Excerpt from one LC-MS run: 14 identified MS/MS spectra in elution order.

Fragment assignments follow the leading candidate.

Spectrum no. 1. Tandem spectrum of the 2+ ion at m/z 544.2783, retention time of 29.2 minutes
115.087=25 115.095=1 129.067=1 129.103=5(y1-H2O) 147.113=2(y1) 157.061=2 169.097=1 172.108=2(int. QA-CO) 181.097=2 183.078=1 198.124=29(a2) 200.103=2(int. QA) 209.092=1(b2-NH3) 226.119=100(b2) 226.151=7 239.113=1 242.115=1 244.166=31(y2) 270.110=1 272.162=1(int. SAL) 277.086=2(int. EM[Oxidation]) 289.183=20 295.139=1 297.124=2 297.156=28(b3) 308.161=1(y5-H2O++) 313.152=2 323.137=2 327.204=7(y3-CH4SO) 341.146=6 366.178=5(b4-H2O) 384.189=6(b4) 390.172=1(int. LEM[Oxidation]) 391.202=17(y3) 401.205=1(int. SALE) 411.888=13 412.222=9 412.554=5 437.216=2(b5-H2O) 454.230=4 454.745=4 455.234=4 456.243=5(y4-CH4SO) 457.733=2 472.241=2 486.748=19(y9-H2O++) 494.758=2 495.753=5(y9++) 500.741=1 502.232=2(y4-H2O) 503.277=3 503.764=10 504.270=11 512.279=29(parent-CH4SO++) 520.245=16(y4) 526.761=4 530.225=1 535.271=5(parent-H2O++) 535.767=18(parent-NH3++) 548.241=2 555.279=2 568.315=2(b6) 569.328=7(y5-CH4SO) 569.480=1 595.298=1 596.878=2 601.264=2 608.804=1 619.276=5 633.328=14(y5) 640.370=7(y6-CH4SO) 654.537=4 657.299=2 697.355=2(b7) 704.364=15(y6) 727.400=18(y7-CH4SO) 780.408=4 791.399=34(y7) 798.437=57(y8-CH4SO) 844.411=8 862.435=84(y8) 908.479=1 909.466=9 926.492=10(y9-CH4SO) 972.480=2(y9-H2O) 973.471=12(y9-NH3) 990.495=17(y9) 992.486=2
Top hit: PQASALEM[Oxidation]PK
Est. probability: 99%
Next best: none
Calculated mass: 1086.5379 Da | Explained intensity: 76% | Protein match: Ethanolamine kinase 2 (ETNK2, Q9NVF9)

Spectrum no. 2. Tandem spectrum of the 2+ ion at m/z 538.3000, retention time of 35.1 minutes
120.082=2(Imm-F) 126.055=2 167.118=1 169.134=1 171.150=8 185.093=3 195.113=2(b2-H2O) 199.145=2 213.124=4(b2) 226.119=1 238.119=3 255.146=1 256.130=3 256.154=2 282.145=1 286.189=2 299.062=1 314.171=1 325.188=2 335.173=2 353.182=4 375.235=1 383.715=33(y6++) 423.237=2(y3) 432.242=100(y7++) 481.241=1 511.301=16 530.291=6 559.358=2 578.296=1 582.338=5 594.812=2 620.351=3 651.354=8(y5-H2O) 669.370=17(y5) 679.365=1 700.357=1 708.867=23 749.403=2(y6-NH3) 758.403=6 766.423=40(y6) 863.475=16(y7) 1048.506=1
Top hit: [Acetyl]-AVPPFVFTR
Est. probability: 90%
Next best: none
Calculated mass: 1074.5862 Da | Explained intensity: 67% | Protein match: Tumor suppressor candidate 2 (TUSC2, O75896)

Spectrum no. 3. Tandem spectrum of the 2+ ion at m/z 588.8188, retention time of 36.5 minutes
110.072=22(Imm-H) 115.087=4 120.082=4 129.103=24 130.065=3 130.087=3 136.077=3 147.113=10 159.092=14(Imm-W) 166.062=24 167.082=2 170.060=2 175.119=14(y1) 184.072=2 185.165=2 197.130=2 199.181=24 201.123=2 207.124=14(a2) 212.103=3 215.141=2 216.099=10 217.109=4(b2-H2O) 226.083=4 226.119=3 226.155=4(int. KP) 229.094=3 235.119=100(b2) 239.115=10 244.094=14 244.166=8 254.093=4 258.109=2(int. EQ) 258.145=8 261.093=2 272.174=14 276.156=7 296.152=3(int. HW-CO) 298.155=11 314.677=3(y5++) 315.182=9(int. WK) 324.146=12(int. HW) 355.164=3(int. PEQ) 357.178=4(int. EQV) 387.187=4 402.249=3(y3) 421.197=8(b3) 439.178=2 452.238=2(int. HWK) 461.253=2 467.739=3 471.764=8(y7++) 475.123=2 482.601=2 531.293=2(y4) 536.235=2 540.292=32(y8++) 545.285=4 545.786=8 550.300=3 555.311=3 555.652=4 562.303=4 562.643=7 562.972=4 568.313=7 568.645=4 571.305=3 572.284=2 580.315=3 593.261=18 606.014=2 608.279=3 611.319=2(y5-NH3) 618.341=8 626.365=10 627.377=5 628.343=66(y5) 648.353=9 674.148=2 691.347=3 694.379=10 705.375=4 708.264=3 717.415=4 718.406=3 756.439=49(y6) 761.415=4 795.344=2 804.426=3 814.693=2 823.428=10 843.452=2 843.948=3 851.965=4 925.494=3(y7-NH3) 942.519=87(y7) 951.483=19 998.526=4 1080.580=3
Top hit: PHWKPEQVR
Est. probability: 99%
Next best: none
Calculated mass: 1175.6200 Da | Explained intensity: 52% | Protein match: Ethanolamine kinase 2 (ETNK2, Q9NVF9)

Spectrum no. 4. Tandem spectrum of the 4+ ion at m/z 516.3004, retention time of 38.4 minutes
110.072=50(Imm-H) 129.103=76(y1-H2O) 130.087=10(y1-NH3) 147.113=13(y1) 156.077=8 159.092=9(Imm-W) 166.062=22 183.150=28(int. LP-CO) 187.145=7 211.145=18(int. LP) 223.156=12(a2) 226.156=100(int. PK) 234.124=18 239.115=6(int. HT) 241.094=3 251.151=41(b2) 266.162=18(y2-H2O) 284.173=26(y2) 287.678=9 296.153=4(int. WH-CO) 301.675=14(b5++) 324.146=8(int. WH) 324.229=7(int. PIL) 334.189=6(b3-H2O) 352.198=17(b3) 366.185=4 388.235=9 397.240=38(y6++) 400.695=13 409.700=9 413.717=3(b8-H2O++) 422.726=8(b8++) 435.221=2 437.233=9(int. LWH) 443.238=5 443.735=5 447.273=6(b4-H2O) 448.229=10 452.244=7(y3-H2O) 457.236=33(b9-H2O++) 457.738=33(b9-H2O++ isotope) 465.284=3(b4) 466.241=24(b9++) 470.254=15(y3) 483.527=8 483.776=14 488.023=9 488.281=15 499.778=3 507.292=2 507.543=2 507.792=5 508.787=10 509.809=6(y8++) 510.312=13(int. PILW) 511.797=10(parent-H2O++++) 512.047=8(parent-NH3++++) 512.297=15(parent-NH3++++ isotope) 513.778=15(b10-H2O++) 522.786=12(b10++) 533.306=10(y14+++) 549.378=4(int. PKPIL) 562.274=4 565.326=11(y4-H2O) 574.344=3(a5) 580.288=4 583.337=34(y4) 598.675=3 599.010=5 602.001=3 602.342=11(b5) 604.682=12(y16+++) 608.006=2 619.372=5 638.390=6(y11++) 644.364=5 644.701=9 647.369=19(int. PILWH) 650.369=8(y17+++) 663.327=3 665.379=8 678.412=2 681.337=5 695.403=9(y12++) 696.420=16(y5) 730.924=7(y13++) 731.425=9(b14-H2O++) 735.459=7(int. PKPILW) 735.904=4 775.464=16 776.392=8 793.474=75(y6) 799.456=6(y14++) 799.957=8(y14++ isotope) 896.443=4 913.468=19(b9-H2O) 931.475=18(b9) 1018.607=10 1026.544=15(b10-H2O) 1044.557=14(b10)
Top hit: IHTIHANGSLPKPILWHK
Est. probability: 99%
Next best: none
Calculated mass: 2061.1636 Da | Explained intensity: 78% | Protein match: Ethanolamine kinase 2 (ETNK2, Q9NVF9)

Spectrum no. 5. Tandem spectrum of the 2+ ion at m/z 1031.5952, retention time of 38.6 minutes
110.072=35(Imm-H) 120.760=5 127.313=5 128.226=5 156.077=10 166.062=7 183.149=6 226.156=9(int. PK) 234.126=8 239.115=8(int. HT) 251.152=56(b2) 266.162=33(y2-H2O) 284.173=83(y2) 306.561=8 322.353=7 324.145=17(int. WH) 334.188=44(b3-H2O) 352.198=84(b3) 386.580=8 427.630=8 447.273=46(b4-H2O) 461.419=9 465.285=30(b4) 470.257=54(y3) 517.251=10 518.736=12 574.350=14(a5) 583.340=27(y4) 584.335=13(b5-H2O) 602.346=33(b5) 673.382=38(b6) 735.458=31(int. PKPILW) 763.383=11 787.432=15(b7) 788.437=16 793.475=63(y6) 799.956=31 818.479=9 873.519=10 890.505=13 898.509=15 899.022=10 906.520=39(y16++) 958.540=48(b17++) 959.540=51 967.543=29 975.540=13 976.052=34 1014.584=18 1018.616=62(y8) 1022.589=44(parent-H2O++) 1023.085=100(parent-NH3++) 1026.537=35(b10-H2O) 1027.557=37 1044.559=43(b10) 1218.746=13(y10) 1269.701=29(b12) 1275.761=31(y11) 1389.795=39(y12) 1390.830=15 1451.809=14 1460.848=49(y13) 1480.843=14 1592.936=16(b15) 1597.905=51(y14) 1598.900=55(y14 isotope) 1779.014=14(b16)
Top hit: IHTIHANGSLPKPILWHK
Est. probability: 99%
Next best: none
Calculated mass: 2061.1636 Da | Explained intensity: 76% | Protein match: Ethanolamine kinase 2 (ETNK2, Q9NVF9)

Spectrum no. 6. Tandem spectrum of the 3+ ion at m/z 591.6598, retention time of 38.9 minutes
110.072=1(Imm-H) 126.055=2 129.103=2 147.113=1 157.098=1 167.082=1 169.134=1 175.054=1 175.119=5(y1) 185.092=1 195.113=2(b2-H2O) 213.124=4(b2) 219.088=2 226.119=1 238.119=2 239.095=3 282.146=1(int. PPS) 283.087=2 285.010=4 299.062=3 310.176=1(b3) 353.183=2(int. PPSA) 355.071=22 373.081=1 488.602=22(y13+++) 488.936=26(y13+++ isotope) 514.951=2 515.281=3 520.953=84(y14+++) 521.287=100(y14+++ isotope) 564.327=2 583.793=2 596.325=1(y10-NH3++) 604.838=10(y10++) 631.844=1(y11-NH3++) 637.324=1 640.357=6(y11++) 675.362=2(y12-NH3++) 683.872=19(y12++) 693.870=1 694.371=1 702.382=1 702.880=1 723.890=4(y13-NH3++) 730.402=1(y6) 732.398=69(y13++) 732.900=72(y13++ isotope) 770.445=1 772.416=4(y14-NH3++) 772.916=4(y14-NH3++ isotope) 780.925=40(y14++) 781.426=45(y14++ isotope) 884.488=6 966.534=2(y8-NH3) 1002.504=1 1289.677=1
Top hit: [Acetyl]-AVPPSAPQPRASFHLR
Est. probability: 90%
Next best: none
Calculated mass: 1771.9482 Da | Explained intensity: 88% | Protein match: Ethanolamine kinase 2 (ETNK2, Q9NVF9)

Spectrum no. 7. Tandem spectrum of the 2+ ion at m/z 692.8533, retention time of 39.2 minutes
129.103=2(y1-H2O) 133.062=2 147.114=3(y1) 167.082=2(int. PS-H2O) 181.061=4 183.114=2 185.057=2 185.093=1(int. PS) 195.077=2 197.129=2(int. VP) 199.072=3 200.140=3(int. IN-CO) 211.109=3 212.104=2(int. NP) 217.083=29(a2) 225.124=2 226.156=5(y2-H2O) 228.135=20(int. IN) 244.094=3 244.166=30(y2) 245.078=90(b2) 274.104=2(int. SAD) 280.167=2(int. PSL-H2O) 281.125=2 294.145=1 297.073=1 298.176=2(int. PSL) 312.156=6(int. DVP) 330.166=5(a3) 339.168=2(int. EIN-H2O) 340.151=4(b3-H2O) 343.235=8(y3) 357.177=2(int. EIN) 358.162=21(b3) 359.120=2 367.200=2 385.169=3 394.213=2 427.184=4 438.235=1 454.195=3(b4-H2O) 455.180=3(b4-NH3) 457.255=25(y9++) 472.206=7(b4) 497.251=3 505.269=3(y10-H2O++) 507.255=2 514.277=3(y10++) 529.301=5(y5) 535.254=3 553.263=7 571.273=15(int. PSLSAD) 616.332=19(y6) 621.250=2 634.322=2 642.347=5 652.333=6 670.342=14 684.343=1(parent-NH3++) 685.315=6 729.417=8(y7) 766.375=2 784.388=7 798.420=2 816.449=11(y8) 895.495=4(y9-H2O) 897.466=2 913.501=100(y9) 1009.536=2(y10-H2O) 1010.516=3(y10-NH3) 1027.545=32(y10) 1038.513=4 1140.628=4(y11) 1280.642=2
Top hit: N[Deamidated]EINPSLSADVPK
Est. probability: 99%
Next best: none
Calculated mass: 1383.6882 Da | Explained intensity: 82% | Protein match: Ethanolamine kinase 2 (ETNK2, Q9NVF9)

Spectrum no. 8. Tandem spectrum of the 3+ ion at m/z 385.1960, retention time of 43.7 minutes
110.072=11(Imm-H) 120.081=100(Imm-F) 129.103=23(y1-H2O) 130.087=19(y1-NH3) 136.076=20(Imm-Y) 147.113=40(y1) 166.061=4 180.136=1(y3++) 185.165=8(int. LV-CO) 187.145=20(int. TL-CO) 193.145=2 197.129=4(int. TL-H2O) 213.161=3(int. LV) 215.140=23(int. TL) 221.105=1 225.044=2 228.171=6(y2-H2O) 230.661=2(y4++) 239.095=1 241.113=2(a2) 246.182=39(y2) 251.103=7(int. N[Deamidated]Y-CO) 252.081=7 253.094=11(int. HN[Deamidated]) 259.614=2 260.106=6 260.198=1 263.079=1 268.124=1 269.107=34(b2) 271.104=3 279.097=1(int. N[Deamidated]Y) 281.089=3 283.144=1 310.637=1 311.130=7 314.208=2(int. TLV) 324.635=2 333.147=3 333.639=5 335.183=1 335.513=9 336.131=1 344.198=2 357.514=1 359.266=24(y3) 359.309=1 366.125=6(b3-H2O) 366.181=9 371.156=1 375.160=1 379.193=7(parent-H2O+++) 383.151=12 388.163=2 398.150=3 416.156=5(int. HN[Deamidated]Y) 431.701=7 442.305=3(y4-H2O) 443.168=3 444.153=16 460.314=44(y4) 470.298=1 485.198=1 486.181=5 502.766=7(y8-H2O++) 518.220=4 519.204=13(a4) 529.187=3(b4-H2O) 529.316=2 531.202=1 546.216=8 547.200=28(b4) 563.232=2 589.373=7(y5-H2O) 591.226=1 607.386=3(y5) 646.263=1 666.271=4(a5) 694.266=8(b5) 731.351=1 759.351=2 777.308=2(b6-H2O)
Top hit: MHN[Deamidated]YFTLVK
Est. probability: 99%
Next best: none
Calculated mass: 1152.5638 Da | Explained intensity: 78% | Protein match: Ethanolamine kinase 2 (ETNK2, Q9NVF9)

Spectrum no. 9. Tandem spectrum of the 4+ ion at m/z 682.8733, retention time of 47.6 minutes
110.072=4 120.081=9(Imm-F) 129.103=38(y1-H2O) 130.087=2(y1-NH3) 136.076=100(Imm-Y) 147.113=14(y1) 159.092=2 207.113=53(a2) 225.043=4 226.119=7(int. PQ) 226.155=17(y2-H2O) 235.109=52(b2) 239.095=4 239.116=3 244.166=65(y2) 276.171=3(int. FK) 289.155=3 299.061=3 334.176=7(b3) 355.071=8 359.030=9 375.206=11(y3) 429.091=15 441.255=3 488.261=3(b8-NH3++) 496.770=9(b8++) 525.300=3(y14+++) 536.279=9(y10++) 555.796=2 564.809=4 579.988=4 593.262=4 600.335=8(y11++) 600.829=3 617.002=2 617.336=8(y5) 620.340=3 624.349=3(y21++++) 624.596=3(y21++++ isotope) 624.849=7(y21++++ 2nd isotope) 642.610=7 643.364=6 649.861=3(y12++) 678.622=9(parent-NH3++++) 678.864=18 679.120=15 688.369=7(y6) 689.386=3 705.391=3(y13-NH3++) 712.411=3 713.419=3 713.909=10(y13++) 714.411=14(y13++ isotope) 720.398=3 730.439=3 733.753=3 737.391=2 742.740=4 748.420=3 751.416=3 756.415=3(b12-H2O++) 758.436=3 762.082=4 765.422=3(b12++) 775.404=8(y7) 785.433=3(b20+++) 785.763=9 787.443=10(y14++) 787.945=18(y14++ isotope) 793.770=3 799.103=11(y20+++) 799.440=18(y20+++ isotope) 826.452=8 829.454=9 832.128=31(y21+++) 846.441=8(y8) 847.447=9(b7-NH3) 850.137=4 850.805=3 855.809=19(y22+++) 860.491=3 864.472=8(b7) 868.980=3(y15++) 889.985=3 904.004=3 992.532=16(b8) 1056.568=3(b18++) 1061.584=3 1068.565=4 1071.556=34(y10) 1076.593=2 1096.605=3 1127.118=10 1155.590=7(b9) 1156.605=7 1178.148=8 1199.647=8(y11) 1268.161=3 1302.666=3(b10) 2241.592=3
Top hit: YAVIRFNQYFKVKPQASALEMPK
Est. probability: 99%
Next best: none
Calculated mass: 2727.4571 Da | Explained intensity: 74% | Protein match: Ethanolamine kinase 2 (ETNK2, Q9NVF9)

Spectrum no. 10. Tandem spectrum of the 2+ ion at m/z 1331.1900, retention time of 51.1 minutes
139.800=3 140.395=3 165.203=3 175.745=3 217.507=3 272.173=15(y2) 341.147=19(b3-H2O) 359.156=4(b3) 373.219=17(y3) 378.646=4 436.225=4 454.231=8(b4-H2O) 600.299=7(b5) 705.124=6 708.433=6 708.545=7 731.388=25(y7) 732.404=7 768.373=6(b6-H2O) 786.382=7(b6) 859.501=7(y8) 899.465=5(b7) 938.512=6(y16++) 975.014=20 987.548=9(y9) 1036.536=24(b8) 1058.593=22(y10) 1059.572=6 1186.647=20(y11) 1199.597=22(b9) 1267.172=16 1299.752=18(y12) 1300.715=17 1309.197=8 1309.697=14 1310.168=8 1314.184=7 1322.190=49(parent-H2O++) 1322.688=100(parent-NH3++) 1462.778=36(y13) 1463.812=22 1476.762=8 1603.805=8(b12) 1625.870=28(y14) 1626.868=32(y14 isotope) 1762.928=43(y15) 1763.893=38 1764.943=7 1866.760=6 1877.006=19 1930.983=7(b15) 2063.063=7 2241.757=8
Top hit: ETQLQWLHYYLQAQKGMAVTPR
Est. probability: 99%
Next best: none
Calculated mass: 2660.3533 Da | Explained intensity: 68% | Protein match: Ethanolamine kinase 2 (ETNK2, Q9NVF9)

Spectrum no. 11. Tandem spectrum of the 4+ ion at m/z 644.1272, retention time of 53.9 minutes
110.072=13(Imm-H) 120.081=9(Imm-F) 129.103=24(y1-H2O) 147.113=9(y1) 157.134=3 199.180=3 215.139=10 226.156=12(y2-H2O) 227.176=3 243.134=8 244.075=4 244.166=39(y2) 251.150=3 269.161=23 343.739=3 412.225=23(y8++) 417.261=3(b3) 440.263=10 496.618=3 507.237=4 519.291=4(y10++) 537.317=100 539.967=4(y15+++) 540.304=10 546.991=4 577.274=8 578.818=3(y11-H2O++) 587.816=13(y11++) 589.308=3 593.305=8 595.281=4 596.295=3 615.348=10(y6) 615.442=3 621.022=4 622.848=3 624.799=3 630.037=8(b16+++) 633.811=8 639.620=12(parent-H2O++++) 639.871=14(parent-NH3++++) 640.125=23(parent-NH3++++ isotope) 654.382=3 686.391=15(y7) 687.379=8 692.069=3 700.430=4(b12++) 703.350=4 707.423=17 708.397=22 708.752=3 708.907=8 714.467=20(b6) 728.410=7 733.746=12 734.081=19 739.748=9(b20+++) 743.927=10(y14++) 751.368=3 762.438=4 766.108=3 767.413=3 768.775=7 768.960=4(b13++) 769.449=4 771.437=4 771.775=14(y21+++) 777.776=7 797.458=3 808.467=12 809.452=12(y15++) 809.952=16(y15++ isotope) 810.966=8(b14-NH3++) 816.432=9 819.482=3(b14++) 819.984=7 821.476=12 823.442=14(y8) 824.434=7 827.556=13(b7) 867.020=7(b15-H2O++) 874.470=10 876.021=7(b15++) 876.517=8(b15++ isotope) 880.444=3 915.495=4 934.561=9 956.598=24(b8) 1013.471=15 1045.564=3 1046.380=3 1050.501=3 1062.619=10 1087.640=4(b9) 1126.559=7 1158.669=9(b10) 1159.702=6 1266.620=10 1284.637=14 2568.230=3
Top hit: LFRLIALEMAKIHTIHANGSLPK
Est. probability: 99%
Next best: none
Calculated mass: 2572.4676 Da | Explained intensity: 44% | Protein match: Ethanolamine kinase 2 (ETNK2, Q9NVF9)

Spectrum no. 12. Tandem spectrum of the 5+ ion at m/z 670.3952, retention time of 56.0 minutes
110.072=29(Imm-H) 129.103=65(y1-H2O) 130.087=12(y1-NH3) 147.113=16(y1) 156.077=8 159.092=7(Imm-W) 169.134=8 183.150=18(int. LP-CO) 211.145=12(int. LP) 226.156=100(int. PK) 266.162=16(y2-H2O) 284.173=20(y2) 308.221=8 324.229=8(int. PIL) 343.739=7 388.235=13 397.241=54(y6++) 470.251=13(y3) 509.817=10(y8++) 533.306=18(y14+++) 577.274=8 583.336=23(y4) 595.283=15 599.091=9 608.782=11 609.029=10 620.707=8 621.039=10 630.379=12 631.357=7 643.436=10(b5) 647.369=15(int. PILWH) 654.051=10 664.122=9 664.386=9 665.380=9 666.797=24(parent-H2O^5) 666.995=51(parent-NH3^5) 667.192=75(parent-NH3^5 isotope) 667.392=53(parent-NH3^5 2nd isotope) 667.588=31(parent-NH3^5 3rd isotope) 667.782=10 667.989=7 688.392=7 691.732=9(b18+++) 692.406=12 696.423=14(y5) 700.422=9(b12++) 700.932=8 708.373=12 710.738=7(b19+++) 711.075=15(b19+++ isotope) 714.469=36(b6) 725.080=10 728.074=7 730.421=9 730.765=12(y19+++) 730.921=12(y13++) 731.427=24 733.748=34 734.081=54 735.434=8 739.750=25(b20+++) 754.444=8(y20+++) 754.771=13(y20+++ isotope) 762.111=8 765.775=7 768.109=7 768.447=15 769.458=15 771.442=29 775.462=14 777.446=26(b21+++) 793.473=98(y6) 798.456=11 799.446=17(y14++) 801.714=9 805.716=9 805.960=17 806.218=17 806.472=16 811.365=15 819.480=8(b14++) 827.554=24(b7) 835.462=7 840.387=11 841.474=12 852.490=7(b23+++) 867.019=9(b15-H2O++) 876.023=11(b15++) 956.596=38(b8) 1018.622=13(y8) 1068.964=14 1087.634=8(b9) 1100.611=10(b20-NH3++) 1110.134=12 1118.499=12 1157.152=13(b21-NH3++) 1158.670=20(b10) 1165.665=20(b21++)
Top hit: LFRLIALEMAKIHTIHANGSLPKPILWHK
Est. probability: 99%
Next best: none
Calculated mass: 3346.9216 Da | Explained intensity: 65% | Protein match: Ethanolamine kinase 2 (ETNK2, Q9NVF9)

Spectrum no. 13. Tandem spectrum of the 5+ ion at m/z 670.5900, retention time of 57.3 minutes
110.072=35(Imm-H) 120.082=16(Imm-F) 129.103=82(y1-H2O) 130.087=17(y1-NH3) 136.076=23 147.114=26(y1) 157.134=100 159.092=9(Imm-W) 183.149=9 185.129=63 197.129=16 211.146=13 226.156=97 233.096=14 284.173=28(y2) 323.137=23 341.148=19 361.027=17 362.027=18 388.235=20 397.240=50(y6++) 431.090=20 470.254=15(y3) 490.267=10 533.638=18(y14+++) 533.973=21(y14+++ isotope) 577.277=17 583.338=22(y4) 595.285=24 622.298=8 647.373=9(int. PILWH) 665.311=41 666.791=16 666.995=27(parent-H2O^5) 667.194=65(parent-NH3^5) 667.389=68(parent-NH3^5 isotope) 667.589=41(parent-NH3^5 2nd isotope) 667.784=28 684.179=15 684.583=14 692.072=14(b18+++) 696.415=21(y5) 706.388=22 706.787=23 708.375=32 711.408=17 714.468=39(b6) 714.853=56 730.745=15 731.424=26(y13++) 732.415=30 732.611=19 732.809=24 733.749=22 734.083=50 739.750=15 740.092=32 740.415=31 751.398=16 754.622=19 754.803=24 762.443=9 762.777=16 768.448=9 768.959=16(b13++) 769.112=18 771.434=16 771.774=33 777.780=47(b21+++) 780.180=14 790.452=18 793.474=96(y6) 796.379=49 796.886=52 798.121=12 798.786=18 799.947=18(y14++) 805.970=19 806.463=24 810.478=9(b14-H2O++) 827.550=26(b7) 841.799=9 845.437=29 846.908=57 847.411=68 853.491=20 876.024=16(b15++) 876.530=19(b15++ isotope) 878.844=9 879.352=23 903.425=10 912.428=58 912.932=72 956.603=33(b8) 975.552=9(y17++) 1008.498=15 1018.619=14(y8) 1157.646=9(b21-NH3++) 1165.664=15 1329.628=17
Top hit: LFRLIALEMAKIHTIHAN[Deamidated]GSLPKPILWHK
Est. probability: 99%
Next best: none
Calculated mass: 3347.9057 Da | Explained intensity: 35% | Protein match: Ethanolamine kinase 2 (ETNK2, Q9NVF9)

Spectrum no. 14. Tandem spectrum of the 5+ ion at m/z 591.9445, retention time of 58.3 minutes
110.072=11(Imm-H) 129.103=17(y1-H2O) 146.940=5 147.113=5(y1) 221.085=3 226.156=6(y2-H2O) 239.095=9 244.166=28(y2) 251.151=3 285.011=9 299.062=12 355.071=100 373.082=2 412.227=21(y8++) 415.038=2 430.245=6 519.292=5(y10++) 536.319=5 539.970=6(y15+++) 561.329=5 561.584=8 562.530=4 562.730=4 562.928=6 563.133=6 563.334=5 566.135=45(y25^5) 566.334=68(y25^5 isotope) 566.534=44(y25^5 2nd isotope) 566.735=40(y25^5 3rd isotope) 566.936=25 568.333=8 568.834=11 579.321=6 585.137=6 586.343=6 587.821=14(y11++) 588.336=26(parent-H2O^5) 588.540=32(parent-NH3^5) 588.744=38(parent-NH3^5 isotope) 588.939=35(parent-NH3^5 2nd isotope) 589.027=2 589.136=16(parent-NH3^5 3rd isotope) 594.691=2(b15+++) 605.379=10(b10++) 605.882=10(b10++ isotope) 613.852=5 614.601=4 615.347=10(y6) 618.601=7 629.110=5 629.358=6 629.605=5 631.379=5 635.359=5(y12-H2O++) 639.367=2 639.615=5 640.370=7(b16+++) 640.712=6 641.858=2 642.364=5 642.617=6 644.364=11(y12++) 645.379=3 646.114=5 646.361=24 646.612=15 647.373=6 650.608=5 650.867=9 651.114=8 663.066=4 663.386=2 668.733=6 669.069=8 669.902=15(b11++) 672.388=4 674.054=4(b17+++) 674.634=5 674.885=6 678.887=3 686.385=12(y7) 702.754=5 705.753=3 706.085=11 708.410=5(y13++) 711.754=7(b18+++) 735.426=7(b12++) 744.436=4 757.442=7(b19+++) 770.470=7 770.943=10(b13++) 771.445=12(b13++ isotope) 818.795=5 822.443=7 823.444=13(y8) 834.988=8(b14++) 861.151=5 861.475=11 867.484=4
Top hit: EPRLFRLIALEMAKIHTIHANGSLPK
Est. probability: 99%
Next best: none
Calculated mass: 2954.6640 Da | Explained intensity: 55% | Protein match: Ethanolamine kinase 2 (ETNK2, Q9NVF9)

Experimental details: The sample under study is from Homo sapiens. Proteins were cut into peptides with trypsin. MS2 fragmentation method: HCD.